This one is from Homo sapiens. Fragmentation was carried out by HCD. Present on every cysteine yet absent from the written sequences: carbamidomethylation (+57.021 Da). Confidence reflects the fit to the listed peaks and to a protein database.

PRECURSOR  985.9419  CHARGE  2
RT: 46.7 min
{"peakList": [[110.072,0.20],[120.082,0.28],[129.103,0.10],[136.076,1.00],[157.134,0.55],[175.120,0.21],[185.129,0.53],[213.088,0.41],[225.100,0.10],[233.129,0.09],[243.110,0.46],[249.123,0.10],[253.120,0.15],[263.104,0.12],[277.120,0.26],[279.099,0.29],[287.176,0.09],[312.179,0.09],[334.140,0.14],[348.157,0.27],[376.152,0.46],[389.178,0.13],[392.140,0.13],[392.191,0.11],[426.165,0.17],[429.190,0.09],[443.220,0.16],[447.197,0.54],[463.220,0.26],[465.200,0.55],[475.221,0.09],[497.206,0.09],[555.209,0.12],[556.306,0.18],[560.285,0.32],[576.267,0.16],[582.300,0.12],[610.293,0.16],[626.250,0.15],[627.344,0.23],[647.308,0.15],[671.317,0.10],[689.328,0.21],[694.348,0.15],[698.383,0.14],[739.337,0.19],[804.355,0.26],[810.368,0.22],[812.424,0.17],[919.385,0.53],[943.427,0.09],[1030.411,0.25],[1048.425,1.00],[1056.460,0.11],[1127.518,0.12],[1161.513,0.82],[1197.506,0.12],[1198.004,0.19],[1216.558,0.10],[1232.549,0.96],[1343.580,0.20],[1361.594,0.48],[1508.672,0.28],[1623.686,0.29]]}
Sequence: ALYDFEALEDDELGFHS
Chance of being right: 99%
Modifications: none
Calculated mass: 1969.8582 Da
Mass error: +5.6 ppm
Intensity explained: 69%
Bonds covered: 13 of 16
Taxon: Homo sapiens
Ions assigned:
- 243.110: y2
- 447.197: y4
- 560.285: y5
- 689.328: y6
- 804.355: y7
- 919.385: y8
- 1048.425: y9
- 1161.513: y10
- 1232.549: y11
- 1361.594: y12
- 1508.672: y13
- 1623.686: y14
- 185.129: b2
- 463.220: b4
- 610.293: b5
- 739.337: b6
- 810.368: b7
- 225.100: y2-H2O
- 429.190: y4-H2O
- 671.317: y6-H2O
- 1030.411: y9-H2O
- 1343.580: y12-H2O
- 157.134: a2
- 249.123: int(FE-CO)
- 263.104: int(DF)
- 277.120: int(FE)
- 279.099: int(YD)
- 348.157: int(FEA)
- 426.165: int(YDF)
- 555.209: int(YDFE)
- 110.072: Imm-H
- 120.082: Imm-F
- 136.076: Imm-Y